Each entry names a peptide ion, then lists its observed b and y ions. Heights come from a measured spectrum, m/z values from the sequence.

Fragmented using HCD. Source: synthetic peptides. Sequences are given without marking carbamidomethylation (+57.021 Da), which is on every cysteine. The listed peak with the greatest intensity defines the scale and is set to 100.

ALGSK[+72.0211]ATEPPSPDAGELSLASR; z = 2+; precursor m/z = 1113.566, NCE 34
* 175.119 | 18 (y1)
* 533.304 | 11 (y5)
* 646.388 | 14 (y6)
* 698.857 | 13 (y14++)
* 903.489 | 35 (y9)
* 1115.569 | 28 (y11)
* 1202.601 | 14 (y12)
* 1299.654 | 19 (y13)
* 1396.707 | 100 (y14)

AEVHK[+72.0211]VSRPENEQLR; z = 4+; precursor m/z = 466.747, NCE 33
* 175.119 | 22 (y1)
* 201.087 | 13 (b2)
* 219.111 | 1 (b4++)
* 288.203 | 13 (y2)
* 300.155 | 1 (b3)
* 319.169 | 1 (b5++)
* 412.219 | 1 (b7++)
* 416.262 | 12 (y3)
* 437.214 | 2 (b4)
* 443.225 | 3 (y7++)
* 476.592 | 1 (y11+++)
* 490.270 | 2 (b8++)
* 521.275 | 2 (y8++)
* 522.278 | 75 (y12+++)
* 545.304 | 3 (y4)
* 555.301 | 14 (y13+++)
* 564.791 | 30 (y9++)
* 598.315 | 5 (y14+++)
* 603.317 | 4 (b10++)
* 614.326 | 49 (y10++)
* 637.330 | 2 (b5)
* 659.347 | 5 (y5)
* 660.339 | 6 (b11++)
* 714.384 | 100 (y11++)
* 724.860 | 2 (b12++)
* 736.399 | 1 (b6)
* 782.913 | 23 (y12++)
* 788.390 | 1 (y6)
* 823.431 | 1 (b7)
* 885.442 | 13 (y7)
* 979.532 | 1 (b8)

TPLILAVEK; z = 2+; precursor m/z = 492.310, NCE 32
* 147.113 | 47 (y1)
* 199.108 | 51 (b2)
* 276.155 | 24 (y2)
* 312.192 | 44 (b3)
* 336.718 | 1 (y6++)
* 375.224 | 21 (y3)
* 393.260 | 1 (y7++)
* 425.276 | 11 (b4)
* 441.787 | 100 (y8++)
* 446.261 | 41 (y4)
* 538.360 | 3 (b5)
* 559.345 | 80 (y5)
* 609.397 | 5 (b6)
* 672.429 | 93 (y6)
* 708.465 | 1 (b7)
* 785.513 | 62 (y7)
* 837.508 | 1 (b8)
* 882.566 | 20 (y8)

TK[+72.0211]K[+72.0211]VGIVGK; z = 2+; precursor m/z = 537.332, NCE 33
* 147.113 | 24 (y1)
* 204.134 | 67 (y2)
* 302.171 | 43 (b2)
* 303.203 | 50 (y3)
* 386.750 | 4 (y7++)
* 416.287 | 5 (y4)
* 473.308 | 42 (y5)
* 486.808 | 24 (y8++)
* 502.287 | 32 (b3)
* 572.377 | 55 (y6)
* 601.356 | 5 (b4)
* 658.377 | 9 (b5)
* 771.461 | 7 (b6)
* 772.493 | 100 (y7)
* 972.609 | 8 (y8)

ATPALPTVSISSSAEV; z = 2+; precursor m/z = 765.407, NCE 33
* 118.086 | 14 (y1)
* 173.092 | 45 (b2)
* 247.129 | 29 (y2)
* 270.145 | 65 (b3)
* 318.166 | 8 (y3)
* 341.182 | 100 (b4)
* 405.198 | 4 (y4)
* 454.266 | 83 (b5)
* 492.230 | 8 (y5)
* 551.319 | 27 (b6)
* 579.262 | 12 (y6)
* 751.435 | 21 (b8)
* 779.378 | 8 (y8)
* 1076.547 | 42 (y11)

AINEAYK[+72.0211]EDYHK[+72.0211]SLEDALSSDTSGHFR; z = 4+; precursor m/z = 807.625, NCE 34
* 175.119 | 11 (y1)
* 185.128 | 24 (b2)
* 230.127 | 1 (y3++)
* 258.638 | 1 (y4++)
* 299.171 | 13 (b3)
* 302.154 | 2 (y5++)
* 322.187 | 7 (y2)
* 352.677 | 4 (y6++)
* 410.191 | 3 (y7++)
* 428.214 | 7 (b4)
* 453.707 | 5 (y8++)
* 459.246 | 4 (y3)
* 497.223 | 10 (y9++)
* 499.251 | 3 (b5)
* 516.268 | 12 (y4)
* 553.765 | 3 (y10++)
* 565.262 | 1 (b13+++)
* 589.283 | 2 (y11++)
* 603.300 | 18 (y5)
* 635.285 | 1 (b10++)
* 646.797 | 2 (y12++)
* 662.314 | 1 (b6)
* 703.815 | 1 (b11++)
* 704.347 | 29 (y6)
* 711.318 | 1 (y13++)
* 789.356 | 1 (y20+++)
* 803.873 | 1 (b12++)
* 811.376 | 2 (y15++)
* 819.374 | 22 (y7)
* 847.389 | 1 (b13++)
* 856.061 | 1 (y21+++)
* 904.743 | 1 (b23+++)
* 906.406 | 46 (y8)
* 910.416 | 2 (y22+++)
* 911.434 | 2 (y16++)
* 969.437 | 1 (b25+++)
* 979.964 | 3 (y17++)
* 993.438 | 100 (y9)
* 1018.460 | 1 (b26+++)
* 1025.966 | 1 (b16++)
* 1061.484 | 5 (b17++)
* 1061.495 | 5 (y18++)
* 1106.500 | 25 (b9)
* 1106.522 | 25 (y10)
* 1119.009 | 3 (y19++)
* 1161.542 | 1 (b19++)
* 1177.560 | 12 (y11)
* 1183.530 | 6 (y20++)
* 1262.572 | 2 (b21++)
* 1269.563 | 1 (b10)
* 1283.588 | 7 (y21++)
* 1292.587 | 14 (y12)
* 1356.612 | 3 (b23++)
* 1365.120 | 4 (y22++)
* 1400.638 | 4 (y23++)
* 1406.622 | 2 (b11)
* 1421.629 | 8 (y13)
* 1534.713 | 3 (y14)
* 1606.738 | 1 (b12)
* 1621.745 | 5 (y15)
* 1821.861 | 2 (y16)

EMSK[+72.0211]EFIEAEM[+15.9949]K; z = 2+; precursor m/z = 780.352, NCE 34
* 147.113 | 100 (y1)
* 261.090 | 22 (b2)
* 294.148 | 35 (y2)
* 348.122 | 46 (b3)
* 423.191 | 20 (y3)
* 623.271 | 32 (y5)
* 677.281 | 17 (b5)
* 736.355 | 29 (y6)
* 883.423 | 49 (y7)
* 1012.466 | 36 (y8)

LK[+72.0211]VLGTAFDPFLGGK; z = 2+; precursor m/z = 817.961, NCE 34
* 147.113 | 14 (y1)
* 261.156 | 15 (y3)
* 314.207 | 100 (b2)
* 374.240 | 16 (y4)
* 413.276 | 45 (b3)
* 521.308 | 6 (y5)
* 618.361 | 95 (y6)
* 733.388 | 12 (y7)
* 880.456 | 9 (y8)
* 951.493 | 8 (y9)
* 1052.541 | 8 (y10)
* 1109.563 | 24 (y11)
* 1222.647 | 23 (y12)
* 1321.715 | 16 (y13)

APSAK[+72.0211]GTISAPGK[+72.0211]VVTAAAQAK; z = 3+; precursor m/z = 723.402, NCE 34
* 147.113 | 88 (y1)
* 169.097 | 19 (b2)
* 218.150 | 18 (y2)
* 280.164 | 17 (y6++)
* 346.208 | 17 (y3)
* 417.246 | 26 (y4)
* 478.756 | 40 (b10++)
* 488.283 | 18 (y5)
* 559.320 | 19 (y6)
* 606.851 | 20 (y12++)
* 660.367 | 61 (y7)
* 685.352 | 28 (b7)
* 705.385 | 27 (b14++)
* 759.436 | 100 (y8)
* 858.504 | 65 (y9)
* 885.468 | 22 (b9)
* 956.505 | 71 (b10)
* 1115.642 | 13 (y11)
* 1212.695 | 12 (y12)